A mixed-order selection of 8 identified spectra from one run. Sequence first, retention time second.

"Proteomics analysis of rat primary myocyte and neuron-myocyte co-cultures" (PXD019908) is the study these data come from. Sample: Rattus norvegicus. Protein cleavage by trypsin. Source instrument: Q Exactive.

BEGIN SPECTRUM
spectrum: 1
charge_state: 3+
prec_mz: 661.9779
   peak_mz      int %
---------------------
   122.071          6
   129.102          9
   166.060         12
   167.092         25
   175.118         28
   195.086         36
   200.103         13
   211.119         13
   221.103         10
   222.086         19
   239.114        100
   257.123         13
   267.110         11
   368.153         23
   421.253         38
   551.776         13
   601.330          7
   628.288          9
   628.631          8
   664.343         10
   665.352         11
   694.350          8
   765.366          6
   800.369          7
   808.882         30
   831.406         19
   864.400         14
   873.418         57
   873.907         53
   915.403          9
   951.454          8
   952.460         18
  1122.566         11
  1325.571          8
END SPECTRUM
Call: THESQALDRDHSADVFR (confidence 99%)
Fragment assignments: y1 +R at 175.118 | y3 +VF at 421.253 | y6 +SAD at 694.350 | y7 +H at 831.406 | y9++ +RD at 551.776 | y13++ at 765.366 | y14++ +S at 808.882 | y15++ +E at 873.418 | b2 +TH at 239.114 | b3 +E at 368.153 | y14-NH3++ at 800.369 | b2-H2O at 221.103 | b8-H2O at 864.400 | a2 at 211.119 | int QA at 200.103 | int HE at 267.110
Elution time: 45.9 minutes

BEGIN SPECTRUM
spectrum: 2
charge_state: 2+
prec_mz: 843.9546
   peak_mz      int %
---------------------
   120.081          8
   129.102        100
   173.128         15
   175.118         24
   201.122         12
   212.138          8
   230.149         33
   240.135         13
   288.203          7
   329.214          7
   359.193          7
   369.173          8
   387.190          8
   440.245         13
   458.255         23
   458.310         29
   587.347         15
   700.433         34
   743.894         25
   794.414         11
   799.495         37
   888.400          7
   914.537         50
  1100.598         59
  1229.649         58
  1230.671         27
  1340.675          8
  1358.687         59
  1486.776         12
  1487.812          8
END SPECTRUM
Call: VTKEEWDVIEGLIR (confidence 99%)
Fragment assignments: y1 +R at 175.118 | y2 +I at 288.203 | y4 +GL at 458.310 | y5 +E at 587.347 | y6 +I at 700.433 | y7 +V at 799.495 | y8 +D at 914.537 | y9 +W at 1100.598 | y10 +E at 1229.649 | y11 +E at 1358.687 | y12 +K at 1486.776 | y12++ at 743.894 | y13++ +T at 794.414 | b2 +VT at 201.122 | b3 +K at 329.214 | b4 +E at 458.255 | b7 +EWD at 888.400 | y11-H2O at 1340.675 | b4-H2O at 440.245 | a2 at 173.128 | int TK-H2O at 212.138 | int TK at 230.149
Elution time: 99.4 minutes

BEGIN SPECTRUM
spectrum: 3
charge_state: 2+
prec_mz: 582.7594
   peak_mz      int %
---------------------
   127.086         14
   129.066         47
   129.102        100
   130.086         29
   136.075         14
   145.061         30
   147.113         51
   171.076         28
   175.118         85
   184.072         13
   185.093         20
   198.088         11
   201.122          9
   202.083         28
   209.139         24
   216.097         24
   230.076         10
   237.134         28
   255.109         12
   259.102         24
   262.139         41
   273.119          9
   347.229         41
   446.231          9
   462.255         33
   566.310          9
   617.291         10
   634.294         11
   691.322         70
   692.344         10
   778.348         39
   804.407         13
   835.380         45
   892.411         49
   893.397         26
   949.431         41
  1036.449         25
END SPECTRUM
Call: GASGGGSGGDSLDK (confidence 99%)
Fragment assignments: y1 +K at 147.113 | y2 +D at 262.139 | y4 +SL at 462.255 | y6 +GD at 634.294 | y7 +G at 691.322 | y8 +S at 778.348 | y9 +G at 835.380 | y10 +G at 892.411 | y11 +G at 949.431 | y12 +S at 1036.449 | b2 +GA at 129.066 | b3 +S at 216.097 | b4 +G at 273.119 | y1-H2O at 129.102 | y1-NH3 at 130.086 | b3-H2O at 198.088 | b4-H2O at 255.109 | int SG at 145.061 | int SGG-H2O at 184.072 | int SL at 201.122 | int SGG at 202.083 | int GGD at 230.076 | int SGGG at 259.102
Elution time: 25.1 minutes

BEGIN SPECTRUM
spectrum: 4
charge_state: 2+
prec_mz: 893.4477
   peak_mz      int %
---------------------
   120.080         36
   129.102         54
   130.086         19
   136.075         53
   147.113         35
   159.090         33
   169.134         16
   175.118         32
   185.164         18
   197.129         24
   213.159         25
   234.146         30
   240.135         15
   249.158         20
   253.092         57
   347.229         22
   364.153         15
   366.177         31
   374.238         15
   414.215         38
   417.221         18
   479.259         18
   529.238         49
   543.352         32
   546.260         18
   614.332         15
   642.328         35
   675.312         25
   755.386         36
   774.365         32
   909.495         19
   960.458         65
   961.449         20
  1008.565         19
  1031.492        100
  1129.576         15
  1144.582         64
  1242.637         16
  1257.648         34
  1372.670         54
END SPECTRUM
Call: YLHDLLAWVEENQR (confidence 99%)
Fragment assignments: y1 +R at 175.118 | y3 +NQ at 417.221 | y4 +E at 546.260 | y5 +E at 675.312 | y6 +V at 774.365 | y7 +W at 960.458 | y8 +A at 1031.492 | y9 +L at 1144.582 | y10 +L at 1257.648 | y11 +D at 1372.670 | y12++ +H at 755.386 | b3 +YLH at 414.215 | b4 +D at 529.238 | b5 +L at 642.328 | a2 at 249.158 | a5 at 614.332 | int HD at 253.092 | int LHD at 366.177 | int LHDL at 479.259 | Y immonium at 136.075 | W immonium at 159.090
Elution time: 100.7 minutes

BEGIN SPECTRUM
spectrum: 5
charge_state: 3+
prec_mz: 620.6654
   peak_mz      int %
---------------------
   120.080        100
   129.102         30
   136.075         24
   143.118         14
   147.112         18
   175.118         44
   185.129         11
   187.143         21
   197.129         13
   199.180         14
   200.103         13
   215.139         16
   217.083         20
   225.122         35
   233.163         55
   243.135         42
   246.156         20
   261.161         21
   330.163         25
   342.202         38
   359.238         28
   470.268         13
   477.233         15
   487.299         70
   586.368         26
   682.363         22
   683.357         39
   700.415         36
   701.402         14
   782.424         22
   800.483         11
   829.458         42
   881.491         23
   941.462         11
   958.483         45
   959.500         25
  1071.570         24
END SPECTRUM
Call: FLSELAQLEENVQLAR (confidence 99%)
Fragment assignments: y1 +R at 175.118 | y2 +A at 246.156 | y3 +L at 359.238 | y4 +Q at 487.299 | y5 +V at 586.368 | y6 +N at 700.415 | y7 +E at 829.458 | y8 +E at 958.483 | y9 +L at 1071.570 | b2 +FL at 261.161 | b4 +SE at 477.233 | y4-NH3 at 470.268 | y6-NH3++ at 342.202 | y8-NH3 at 941.462 | a2 at 233.163 | int LA at 185.129 | int AQ at 200.103 | int EL-CO at 215.139 | int SE at 217.083 | int EL-H2O at 225.122 | int EL at 243.135 | int LSE at 330.163 | F immonium at 120.080
Elution time: 104.9 minutes

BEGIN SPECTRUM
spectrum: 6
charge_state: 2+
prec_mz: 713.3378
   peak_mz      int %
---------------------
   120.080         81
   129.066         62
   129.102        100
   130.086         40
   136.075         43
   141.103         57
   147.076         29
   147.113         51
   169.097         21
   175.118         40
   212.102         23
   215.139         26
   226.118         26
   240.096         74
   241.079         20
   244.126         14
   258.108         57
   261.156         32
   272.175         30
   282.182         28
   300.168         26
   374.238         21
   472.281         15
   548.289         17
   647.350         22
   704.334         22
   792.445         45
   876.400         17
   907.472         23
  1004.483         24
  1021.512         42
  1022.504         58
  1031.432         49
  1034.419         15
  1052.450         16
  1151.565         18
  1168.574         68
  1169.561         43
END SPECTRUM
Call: EQFNDFRDLNK (confidence 99%)
Fragment assignments: y1 +K at 147.113 | y2 +N at 261.156 | y3 +L at 374.238 | y6 +FRD at 792.445 | y7 +D at 907.472 | y8 +N at 1021.512 | y9 +F at 1168.574 | b2 +EQ at 258.108 | b8 at 1052.450 | y1-H2O at 129.102 | y1-NH3 at 130.086 | y2-NH3 at 244.126 | y8-NH3 at 1004.483 | y9-NH3 at 1151.565 | b2-H2O at 240.096 | b2-NH3 at 241.079 | b8-H2O at 1034.419 | precursor-H2O++ at 704.334 | F immonium at 120.080
Elution time: 58.9 minutes

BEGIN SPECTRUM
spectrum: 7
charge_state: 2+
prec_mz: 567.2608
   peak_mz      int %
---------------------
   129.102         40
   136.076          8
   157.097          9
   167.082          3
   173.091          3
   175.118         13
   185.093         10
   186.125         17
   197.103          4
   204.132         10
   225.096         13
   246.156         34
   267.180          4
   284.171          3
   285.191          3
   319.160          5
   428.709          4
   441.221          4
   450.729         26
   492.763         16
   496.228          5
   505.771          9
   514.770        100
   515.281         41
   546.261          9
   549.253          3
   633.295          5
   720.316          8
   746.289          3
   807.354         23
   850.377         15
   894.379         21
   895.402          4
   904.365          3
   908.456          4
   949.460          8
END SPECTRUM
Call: AAPSSSSGAGDAR (confidence 99%)
Fragment assignments: y1 +R at 175.118 | y2 +A at 246.156 | y6 at 546.261 | y7 +S at 633.295 | y8 +S at 720.316 | y9 +S at 807.354 | y10 +S at 894.379 | y11++ +P at 496.228
Elution time: 21.4 minutes

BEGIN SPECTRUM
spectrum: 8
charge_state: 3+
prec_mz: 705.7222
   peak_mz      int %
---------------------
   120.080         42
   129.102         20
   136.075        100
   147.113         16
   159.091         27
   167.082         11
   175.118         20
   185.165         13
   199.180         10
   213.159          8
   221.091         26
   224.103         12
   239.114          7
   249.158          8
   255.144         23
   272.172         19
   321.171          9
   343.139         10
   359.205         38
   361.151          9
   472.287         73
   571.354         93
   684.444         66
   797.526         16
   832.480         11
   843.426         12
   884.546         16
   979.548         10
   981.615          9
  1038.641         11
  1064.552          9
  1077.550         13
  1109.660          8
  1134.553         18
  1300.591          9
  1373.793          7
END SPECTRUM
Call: YGASLLHTYAGPSLLVLSPR (confidence 99%)
Fragment assignments: y1 +R at 175.118 | y2 +P at 272.172 | y3 +S at 359.205 | y4 +L at 472.287 | y5 +V at 571.354 | y6 +L at 684.444 | y7 +L at 797.526 | y8 +S at 884.546 | y9 +P at 981.615 | y10 +G at 1038.641 | y11 +A at 1109.660 | y13 +TY at 1373.793 | b2 +YG at 221.091 | b8 at 843.426 | b10 +YA at 1077.550 | b11 +G at 1134.553 | y2-NH3 at 255.144 | b4-H2O at 361.151 | int LV-CO at 185.165 | int LV at 213.159 | int HT at 239.114 | Y immonium at 136.075
Elution time: 101.4 minutes